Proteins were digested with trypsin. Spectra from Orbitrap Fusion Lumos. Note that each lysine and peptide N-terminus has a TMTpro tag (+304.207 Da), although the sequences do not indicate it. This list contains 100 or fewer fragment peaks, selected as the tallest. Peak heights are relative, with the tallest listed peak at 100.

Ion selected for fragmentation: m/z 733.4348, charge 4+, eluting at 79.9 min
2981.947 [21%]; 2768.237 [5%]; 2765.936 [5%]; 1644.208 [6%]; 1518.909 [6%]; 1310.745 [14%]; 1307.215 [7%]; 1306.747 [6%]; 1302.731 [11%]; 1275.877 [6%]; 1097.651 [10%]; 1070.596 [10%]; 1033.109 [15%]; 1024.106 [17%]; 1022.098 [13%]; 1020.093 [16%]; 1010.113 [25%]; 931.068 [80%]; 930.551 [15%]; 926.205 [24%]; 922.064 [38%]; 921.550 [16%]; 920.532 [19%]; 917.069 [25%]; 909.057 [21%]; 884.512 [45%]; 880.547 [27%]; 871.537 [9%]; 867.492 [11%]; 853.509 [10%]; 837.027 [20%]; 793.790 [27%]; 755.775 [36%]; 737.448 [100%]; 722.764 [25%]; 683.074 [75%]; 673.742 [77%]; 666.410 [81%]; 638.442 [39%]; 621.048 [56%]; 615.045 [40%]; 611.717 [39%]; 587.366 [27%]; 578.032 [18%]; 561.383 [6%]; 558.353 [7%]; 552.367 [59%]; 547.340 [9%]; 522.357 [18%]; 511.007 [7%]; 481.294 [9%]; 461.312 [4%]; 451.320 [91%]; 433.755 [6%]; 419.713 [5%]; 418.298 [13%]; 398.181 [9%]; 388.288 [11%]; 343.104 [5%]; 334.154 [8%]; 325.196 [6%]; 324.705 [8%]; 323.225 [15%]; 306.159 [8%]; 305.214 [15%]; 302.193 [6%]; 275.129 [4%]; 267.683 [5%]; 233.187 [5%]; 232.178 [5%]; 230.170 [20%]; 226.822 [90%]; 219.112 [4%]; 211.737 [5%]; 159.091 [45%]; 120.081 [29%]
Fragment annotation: [(451.320, "y1"), (552.367, "y2"), (666.410, "y3"), (737.448, "y4"), (884.512, "y5"), (1070.596, "y6"), (461.312, "b1"), (1275.877, "b6"), (638.442, "b6++"), (837.027, "b9++"), (558.353, "b9+++"), (880.547, "b10++"), (587.366, "b10+++"), (931.068, "b11++"), (621.048, "b11+++"), (1024.106, "b12++"), (683.074, "b12+++"), (1097.651, "b13++"), (755.775, "b14+++"), (793.790, "b15+++"), (267.683, "y2-H2O++"), (324.705, "y3-H2O++"), (325.196, "y3-NH3++"), (867.492, "y5-NH3"), (433.755, "y5-H2O++"), (871.537, "b10-H2O++"), (922.064, "b11-H2O++"), (219.112, "int FA"), (306.159, "int WF-CO"), (334.154, "int WF"), (398.181, "int PWN"), (120.081, "imm. F"), (159.091, "imm. W"), (305.214, "cleaved tag")]
Sequence: RLGIVKPWNSTWFANTK
Est. probability: 99%
Calculated mass: 2929.7112 Da; Precursor error: -0.4 ppm; Bonds covered: 10 of 16; Observed mass: 2929.710 Da